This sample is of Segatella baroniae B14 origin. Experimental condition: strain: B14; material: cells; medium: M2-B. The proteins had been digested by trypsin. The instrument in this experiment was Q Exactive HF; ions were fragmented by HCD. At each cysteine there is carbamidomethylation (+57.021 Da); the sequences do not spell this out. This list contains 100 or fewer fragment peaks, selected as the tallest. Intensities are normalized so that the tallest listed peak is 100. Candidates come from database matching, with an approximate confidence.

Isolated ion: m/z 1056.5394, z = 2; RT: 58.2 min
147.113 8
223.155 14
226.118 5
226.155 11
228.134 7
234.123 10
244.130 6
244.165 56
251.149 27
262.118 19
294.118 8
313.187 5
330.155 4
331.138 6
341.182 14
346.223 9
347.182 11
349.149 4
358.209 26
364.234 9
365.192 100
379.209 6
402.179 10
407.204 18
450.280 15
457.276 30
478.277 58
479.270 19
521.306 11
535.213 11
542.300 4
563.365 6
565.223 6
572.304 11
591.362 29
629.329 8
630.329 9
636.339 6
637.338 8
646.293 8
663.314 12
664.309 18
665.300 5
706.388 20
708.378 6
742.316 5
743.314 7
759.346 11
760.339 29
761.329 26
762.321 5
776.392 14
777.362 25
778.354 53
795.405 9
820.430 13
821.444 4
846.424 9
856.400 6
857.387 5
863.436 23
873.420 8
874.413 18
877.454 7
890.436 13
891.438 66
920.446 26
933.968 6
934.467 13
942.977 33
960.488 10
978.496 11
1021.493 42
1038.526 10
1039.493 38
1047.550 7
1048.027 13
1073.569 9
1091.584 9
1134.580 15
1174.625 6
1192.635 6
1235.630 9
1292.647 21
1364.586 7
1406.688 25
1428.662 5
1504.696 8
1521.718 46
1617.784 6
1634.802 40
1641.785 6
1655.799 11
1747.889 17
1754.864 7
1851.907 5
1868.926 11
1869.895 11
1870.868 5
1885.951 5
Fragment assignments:
* 147.113 = y1
* 223.155 = internal HL-CO
* 226.155 = y2-H2O
* 228.134 = b2
* 244.165 = y2
* 251.149 = internal HL
* 341.182 = y3-NH3
* 347.182 = b3-H2O
* 349.149 = internal GSGF
* 358.209 = y3
* 364.234 = internal HLI
* 365.192 = b3
* 379.209 = internal QHL
* 450.280 = a4
* 457.276 = y4
* 478.277 = b4
* 563.365 = a5
* 572.304 = y5
* 591.362 = b5
* 706.388 = b6
* 776.392 = y7
* 820.430 = b7
* 877.454 = b8
* 920.446 = y9
* 933.968 = y18-H2O++
* 934.467 = y18-NH3++
* 942.977 = y18++
* 960.488 = b9-H2O
* 978.496 = b9
* 1021.493 = y10
* 1048.027 = parent-NH3++
* 1073.569 = b10-H2O
* 1091.584 = b10
* 1134.580 = y11
* 1174.625 = b11-H2O
* 1192.635 = b11
* 1235.630 = y12
* 1292.647 = y13
* 1406.688 = y14
* 1504.696 = y15-NH3
* 1521.718 = y15
* 1617.784 = y16-NH3
* 1634.802 = y16
* 1655.799 = b16
* 1747.889 = y17
* 1754.864 = b17
* 1868.926 = b18
ID: VQHLIDNGTITGSGFDVNPK [near certain, 99%]
Modified residues: none; Precursor mass error: -0.2 ppm; Share of listed intensity explained: 58%; Backbone bonds with an ion: 16 of 19; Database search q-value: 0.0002; Protein: Transcriptional regulator, AsnC Family (asnC, D8DZT6); Taxon: Segatella baroniae; Order not fixed by the main ion series: V1-Q2, G12-S13, G14-F15